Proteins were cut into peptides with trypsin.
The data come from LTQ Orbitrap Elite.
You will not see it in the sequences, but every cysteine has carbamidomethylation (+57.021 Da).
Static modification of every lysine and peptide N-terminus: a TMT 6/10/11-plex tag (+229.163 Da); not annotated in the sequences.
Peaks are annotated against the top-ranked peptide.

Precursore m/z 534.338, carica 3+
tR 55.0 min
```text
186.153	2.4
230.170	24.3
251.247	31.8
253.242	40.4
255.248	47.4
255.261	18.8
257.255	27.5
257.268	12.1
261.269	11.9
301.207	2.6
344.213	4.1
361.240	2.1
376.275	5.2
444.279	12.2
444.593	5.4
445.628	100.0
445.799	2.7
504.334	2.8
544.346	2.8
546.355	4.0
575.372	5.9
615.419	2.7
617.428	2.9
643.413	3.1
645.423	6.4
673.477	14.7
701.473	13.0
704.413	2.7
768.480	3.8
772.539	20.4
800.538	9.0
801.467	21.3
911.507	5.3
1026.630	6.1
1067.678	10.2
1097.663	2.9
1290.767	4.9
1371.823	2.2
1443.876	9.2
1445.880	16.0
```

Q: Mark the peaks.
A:
- y1 +K, 376.275
- y2 +Q, 504.334
- y3 +A, 575.372
- y4 +E, 704.413
- y5 +P, 801.467
- b1 +N, 344.213
- b2 +K, 701.473
- b3 +V, 800.538
- b5 +PE, 1026.630
- b6 +A, 1097.663
- a2, 673.477
- a3, 772.539
- tag ion, 230.170

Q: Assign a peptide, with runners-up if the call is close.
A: NKVPEAQK (prob. 99%)

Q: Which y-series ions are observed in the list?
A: y1, y2, y3, y4 and y5.

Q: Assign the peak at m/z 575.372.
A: Peak m/z 575.372 -> y3: the last 3 residues (AQK), charge 1+.

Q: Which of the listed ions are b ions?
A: b1, b2, b3, b5 and b6.